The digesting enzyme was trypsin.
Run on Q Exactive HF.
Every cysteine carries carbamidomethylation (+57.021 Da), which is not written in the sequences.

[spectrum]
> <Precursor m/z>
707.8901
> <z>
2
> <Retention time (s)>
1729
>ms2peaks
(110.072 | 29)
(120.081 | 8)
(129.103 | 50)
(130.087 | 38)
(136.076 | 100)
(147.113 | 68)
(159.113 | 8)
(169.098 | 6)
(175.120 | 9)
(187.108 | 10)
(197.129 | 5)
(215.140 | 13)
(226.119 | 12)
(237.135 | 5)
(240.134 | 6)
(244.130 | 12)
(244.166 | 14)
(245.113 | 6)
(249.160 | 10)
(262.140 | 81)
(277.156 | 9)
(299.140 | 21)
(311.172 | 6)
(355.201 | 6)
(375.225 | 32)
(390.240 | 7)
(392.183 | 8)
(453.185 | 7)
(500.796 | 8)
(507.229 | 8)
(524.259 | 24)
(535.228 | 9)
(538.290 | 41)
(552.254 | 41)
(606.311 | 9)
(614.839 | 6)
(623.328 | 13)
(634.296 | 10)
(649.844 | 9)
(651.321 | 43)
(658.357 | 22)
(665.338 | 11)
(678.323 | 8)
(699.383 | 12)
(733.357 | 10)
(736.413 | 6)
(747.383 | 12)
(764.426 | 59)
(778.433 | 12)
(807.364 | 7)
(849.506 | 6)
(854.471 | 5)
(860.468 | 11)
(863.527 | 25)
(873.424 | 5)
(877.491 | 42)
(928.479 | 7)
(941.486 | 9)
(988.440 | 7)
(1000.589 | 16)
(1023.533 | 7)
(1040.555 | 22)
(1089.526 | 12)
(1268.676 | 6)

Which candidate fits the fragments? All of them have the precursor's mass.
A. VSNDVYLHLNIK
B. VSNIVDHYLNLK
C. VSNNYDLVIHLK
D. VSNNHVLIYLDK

The answer is VSNNHVLIYLDK, option D.

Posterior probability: 0.99
Fragment annotation:
136.076 imm(Y)
262.140 y2
147.113 y1
129.103 y1-H2O
651.321 b6
877.491 b8
538.290 y4
552.254 b5
130.087 y1-NH3
375.225 y3
110.072 imm(H)
863.527 y7
524.259 a5
1040.555 b9
658.357 y11^2+
1000.589 y8
623.328 a6
244.130 y2-H2O
747.383 b7-NH3
699.383 prec-NH3^2+
860.468 b8-NH3
634.296 b6-NH3
187.108 b2
249.160 int. IY-CO
649.844 y11-NH3^2+
277.156 int. IY
535.228 b5-NH3
392.183 int. YLD
159.113 a2
500.796 y8^2+
390.240 int. LIY
453.185 int. SNNH
1023.533 b9-NH3
614.839 y10^2+
169.098 b2-H2O
245.113 y2-NH3
1268.676 b11
237.135 int. HV